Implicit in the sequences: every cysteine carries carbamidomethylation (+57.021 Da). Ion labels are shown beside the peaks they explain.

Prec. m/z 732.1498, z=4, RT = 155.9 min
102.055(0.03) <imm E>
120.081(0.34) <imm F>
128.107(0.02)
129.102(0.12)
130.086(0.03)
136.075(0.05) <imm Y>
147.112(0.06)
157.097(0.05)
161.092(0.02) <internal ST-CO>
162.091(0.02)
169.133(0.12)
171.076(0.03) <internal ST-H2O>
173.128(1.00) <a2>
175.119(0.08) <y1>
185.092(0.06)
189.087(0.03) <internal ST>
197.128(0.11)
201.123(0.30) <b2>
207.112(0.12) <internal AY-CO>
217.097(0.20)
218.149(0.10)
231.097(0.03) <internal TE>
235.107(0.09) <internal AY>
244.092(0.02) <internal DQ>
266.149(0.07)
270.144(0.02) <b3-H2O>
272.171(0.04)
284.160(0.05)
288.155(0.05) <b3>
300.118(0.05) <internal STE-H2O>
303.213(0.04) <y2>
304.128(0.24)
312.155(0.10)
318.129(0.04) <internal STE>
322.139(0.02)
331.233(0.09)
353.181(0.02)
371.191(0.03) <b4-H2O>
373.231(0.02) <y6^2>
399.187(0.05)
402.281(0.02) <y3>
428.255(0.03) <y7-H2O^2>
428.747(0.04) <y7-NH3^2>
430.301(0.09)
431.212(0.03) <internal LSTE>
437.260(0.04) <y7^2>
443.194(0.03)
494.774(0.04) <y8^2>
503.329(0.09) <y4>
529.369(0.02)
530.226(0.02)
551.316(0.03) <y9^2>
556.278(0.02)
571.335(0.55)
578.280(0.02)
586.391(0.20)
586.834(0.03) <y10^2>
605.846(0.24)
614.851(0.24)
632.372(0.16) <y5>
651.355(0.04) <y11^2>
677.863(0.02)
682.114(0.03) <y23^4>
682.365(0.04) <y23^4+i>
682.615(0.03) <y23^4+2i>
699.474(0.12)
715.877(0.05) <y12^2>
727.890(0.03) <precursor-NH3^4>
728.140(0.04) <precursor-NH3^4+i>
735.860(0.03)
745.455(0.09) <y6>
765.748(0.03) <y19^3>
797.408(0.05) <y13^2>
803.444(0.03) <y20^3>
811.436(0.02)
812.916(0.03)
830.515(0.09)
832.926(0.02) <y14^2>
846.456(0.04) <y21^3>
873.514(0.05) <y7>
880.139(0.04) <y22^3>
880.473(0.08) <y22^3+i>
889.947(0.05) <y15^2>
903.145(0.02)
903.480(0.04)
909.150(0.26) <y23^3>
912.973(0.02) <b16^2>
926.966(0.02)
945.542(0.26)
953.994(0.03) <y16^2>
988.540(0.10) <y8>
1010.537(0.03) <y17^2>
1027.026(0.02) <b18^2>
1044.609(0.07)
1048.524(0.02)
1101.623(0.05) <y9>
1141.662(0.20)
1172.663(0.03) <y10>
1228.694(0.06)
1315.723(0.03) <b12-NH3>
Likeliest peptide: SLSTELFKLKNAYEEALDQLETVKR
Assignment confidence: 0.90
Next best: none
Elemental formula: C130H213N33O43; Bonds covered: 22 of 24; Protein match: Myosin-3 (MYH3, P11055); Position in protein: 1477-1501; Organism: Homo sapiens; Measured neutral mass: 2924.570 Da; Order taken from the database: S1-L2, F7-K8

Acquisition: organism=Homo sapiens. Peptides were generated by digestion with trypsin. Fragment ions were generated by HCD.